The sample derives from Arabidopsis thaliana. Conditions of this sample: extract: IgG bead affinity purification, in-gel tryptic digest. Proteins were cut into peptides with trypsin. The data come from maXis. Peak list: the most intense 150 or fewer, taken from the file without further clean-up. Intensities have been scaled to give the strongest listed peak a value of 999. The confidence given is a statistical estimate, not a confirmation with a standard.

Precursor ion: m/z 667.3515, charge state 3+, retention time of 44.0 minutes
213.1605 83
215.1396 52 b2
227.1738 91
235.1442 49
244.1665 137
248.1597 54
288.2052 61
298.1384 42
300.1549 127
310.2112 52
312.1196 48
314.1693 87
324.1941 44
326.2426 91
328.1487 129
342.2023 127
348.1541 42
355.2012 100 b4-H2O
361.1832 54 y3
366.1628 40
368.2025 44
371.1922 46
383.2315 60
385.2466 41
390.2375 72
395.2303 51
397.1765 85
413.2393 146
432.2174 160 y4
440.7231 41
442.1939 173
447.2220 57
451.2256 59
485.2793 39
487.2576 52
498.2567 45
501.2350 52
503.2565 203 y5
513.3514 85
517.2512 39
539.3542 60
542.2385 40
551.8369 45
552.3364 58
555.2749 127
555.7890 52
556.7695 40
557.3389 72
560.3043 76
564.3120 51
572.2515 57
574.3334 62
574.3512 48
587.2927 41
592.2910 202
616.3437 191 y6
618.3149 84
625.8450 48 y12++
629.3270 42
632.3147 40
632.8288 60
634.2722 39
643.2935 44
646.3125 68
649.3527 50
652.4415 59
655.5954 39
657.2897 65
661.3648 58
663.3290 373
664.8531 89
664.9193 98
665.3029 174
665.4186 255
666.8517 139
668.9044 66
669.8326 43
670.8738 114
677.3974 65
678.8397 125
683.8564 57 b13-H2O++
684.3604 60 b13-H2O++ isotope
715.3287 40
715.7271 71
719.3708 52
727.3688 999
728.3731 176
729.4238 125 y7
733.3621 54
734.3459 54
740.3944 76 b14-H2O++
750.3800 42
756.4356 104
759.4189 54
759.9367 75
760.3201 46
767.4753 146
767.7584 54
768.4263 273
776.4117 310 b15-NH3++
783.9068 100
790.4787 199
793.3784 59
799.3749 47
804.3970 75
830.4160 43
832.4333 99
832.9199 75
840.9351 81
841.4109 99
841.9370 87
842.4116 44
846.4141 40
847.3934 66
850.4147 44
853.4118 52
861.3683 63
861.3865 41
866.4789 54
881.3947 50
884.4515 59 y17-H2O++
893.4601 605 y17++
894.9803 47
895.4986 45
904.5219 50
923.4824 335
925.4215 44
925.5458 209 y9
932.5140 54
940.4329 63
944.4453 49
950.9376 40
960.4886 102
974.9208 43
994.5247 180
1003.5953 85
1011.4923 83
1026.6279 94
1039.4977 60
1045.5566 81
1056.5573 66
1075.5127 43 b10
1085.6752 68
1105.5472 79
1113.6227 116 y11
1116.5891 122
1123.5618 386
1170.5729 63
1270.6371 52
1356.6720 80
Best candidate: TITGFQ[Deamidated]THSTPVLLAAGER - moderate, 75% / something else - very low, 25%